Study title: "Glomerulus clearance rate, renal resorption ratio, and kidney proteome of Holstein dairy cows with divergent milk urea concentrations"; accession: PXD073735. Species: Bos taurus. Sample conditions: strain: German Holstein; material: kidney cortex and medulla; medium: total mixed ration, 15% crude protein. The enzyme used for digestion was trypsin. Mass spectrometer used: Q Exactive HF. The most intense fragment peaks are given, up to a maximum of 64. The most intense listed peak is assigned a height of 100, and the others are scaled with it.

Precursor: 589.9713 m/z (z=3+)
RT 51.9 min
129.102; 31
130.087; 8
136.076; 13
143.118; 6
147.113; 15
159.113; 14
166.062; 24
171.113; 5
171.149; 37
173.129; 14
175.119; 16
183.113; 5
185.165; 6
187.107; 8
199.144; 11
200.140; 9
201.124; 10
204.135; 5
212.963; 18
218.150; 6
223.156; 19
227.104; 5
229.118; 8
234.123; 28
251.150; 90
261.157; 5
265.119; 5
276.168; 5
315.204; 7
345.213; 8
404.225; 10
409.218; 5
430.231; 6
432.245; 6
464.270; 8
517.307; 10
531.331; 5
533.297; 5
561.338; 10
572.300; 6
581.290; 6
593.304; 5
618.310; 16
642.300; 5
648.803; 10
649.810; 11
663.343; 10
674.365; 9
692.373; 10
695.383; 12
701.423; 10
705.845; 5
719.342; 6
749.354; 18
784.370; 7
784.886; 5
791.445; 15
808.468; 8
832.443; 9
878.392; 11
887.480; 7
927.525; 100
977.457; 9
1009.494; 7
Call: AVHTPSVVVEMGESPTK (99%)
Calculated mass: 1766.8873 Da
Error: +2.7 ppm
Intensity explained: 21%
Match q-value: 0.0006
Protein match: von Willebrand factor A domain-containing protein 5A (VWA5A, F1N0E6)
Residues: 236-252
Organism: Bos taurus
Neutral mass: 1766.892 Da
Order not shown by the fragments: A1-V2, H3-T4, P5-S6, G12-E13, P15-T16
Peaks accounted for: 147.113 = y1, 345.213 = y3, 432.245 = y4, 618.310 = y6, 749.354 = y7, 878.392 = y8, 977.457 = y9, 171.113 = b2, 409.218 = b4, 593.304 = b6, 692.373 = b7, 791.445 = b8, 129.102 = y1-H2O, 130.087 = y1-NH3, 674.365 = b7-H2O, 143.118 = a2